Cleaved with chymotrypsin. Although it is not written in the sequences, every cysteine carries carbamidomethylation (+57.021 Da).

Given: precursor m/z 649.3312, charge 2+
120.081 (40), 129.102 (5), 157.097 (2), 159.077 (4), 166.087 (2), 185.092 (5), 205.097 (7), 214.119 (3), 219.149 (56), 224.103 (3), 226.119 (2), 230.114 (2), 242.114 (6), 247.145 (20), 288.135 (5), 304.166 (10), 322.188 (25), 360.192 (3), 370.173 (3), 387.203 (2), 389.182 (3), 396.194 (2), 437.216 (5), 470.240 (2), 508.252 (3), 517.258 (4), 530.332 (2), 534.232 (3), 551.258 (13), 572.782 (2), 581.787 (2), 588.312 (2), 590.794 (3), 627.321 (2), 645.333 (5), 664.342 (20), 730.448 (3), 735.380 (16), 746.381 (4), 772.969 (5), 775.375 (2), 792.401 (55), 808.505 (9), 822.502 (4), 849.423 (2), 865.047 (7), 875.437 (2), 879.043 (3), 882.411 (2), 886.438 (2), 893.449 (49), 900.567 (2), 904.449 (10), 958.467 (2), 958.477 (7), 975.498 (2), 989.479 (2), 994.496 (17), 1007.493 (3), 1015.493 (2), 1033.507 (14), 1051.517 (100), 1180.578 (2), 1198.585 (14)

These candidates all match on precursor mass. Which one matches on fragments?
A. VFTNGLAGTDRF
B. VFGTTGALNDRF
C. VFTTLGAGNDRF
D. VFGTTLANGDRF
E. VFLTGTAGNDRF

Selected: B, VFGTTGALNDRF. Series b and y, matched ions: 6 for A, 13 for B, 8 for C, 10 for D and 7 for E.

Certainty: 99%
Peaks accounted for: 120.081 is imm(F), 159.077 is int. GT, 166.087 is y1, 205.097 is int. FG, 219.149 is a2, 230.114 is int. TGA, 247.145 is b2, 304.166 is b3, 322.188 is y2, 387.203 is b4-H2O, 437.216 is y3, 517.258 is y10-H2O²⁺, 534.232 is y4-NH3, 551.258 is y4, 590.794 is y11-H2O²⁺, 664.342 is y5, 735.380 is y6, 775.375 is y7-NH3, 792.401 is y7, 875.437 is y8-H2O, 893.449 is y8, 958.467 is b10-H2O, 994.496 is y9, 1033.507 is y10-H2O, 1051.517 is y10, 1180.578 is y11-H2O, 1198.585 is y11